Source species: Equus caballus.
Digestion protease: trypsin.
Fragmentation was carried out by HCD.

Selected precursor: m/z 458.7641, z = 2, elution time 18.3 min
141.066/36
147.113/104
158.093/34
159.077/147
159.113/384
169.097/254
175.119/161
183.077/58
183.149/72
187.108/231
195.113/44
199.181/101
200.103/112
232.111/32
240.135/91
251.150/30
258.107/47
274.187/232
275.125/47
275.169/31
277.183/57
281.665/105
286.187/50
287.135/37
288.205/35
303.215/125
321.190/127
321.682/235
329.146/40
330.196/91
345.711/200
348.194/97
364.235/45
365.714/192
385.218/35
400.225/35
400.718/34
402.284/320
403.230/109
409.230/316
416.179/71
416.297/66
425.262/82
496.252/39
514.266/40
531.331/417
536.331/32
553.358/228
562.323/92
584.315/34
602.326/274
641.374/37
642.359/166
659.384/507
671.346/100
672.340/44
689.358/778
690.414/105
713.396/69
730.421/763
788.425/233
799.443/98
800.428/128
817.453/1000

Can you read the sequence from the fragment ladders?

The precursor, m/z 458.7641 with charge state 2+, has neutral mass 915.514 Da.

y-ion ladder, read starting at the C-terminus, from H2O plus a proton (19.018):
y1 147.113: +128.095 = K
y2 303.215: +156.102 = R
y3 402.284: +99.069 = V
y4 531.331: +129.047 = E
y5 659.384: +128.053 = Q
y6 730.421: +71.037 = A
y7 817.453: +87.032 = S
Gap from the last y ion to MH+: 99.07 = V

The matching peptide is VSAQEVRK; 915.514 Da is its calculated mass.

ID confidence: 0.99
Fragment annotation: int. SA-H2O at 141.066; y1+ at 147.113; int. SA at 159.077; a2+ at 159.113; b2-H2O+ at 169.097; b2+ at 187.108; int. AQ at 200.103; b3-H2O+ at 240.135; int. QE at 258.107; y2-NH3+ at 286.187; int. SAQ at 287.135; y2+ at 303.215; y5-H2O++ at 321.190; y5-NH3++ at 321.682; int. AQE at 329.146; y5++ at 330.196; y6++ at 365.714; int. EVR at 385.218; y7-H2O++ at 400.225; y7-NH3++ at 400.718; y3+ at 402.284; y7++ at 409.230; int. SAQE at 416.179; y4+ at 531.331; y5-H2O+ at 641.374; y5-NH3+ at 642.359; y5+ at 659.384; y6-NH3+ at 713.396; y6+ at 730.421; y7-H2O+ at 799.443; y7-NH3+ at 800.428; y7+ at 817.453
Apparently also in the isolation window: LIHHLRK (2+, m/z 458.80): b3+ at 364.235; y3+ at 416.297; y4+ at 553.358; y5+ at 690.414